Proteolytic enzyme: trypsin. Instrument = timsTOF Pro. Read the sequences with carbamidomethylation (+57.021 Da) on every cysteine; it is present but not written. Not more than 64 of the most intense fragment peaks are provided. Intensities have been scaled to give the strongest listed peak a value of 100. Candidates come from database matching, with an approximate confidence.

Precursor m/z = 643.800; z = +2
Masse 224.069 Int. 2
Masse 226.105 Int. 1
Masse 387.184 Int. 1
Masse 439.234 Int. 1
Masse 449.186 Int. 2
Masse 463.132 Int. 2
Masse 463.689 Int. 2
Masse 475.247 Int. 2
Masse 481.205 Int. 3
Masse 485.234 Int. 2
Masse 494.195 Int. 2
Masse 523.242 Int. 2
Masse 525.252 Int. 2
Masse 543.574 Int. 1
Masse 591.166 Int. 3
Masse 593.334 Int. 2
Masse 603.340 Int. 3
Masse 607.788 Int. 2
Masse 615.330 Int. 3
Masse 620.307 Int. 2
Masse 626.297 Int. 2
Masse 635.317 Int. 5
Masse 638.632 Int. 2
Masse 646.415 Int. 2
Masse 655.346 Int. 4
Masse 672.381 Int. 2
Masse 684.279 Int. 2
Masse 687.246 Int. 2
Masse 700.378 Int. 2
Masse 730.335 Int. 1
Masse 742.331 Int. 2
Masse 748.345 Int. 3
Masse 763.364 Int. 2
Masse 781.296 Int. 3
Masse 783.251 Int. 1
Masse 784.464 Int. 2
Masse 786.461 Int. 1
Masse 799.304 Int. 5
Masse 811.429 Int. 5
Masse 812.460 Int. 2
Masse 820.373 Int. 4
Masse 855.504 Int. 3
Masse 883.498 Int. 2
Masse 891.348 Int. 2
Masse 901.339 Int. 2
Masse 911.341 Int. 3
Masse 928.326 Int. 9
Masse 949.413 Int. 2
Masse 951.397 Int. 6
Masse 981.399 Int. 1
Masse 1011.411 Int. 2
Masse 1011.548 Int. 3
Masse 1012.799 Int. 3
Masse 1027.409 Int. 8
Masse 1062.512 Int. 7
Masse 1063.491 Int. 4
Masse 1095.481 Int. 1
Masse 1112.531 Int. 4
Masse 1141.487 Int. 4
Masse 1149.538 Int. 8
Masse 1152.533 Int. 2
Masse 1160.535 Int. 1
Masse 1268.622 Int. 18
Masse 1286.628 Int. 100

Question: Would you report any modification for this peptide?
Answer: No modifications to list.

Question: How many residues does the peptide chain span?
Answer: It has 11 residues.

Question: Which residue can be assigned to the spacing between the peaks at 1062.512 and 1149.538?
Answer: The spacing of 87.026 matches serine (S), whose residue mass is 87.032.

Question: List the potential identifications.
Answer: HSIEGCDEVIK [99%]

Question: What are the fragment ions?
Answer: 523.242 -> y9-NH3^2+, 603.340 -> y5, 684.279 -> b6, 763.364 -> y6, 781.296 -> b7-H2O, 799.304 -> b7, 820.373 -> y7, 949.413 -> y8, 1027.409 -> b9, 1062.512 -> y9, 1149.538 -> y10

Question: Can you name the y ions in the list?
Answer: y5, y6, y7, y8, y9 and y10.

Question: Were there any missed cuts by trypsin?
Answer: None were missed.

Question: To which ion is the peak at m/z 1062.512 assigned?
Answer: Ion: y9. m/z: 1062.512. Corresponds to the last 9 residues (IEGCDEVIK), charge 1+.

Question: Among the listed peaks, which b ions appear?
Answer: b6, b7 and b9.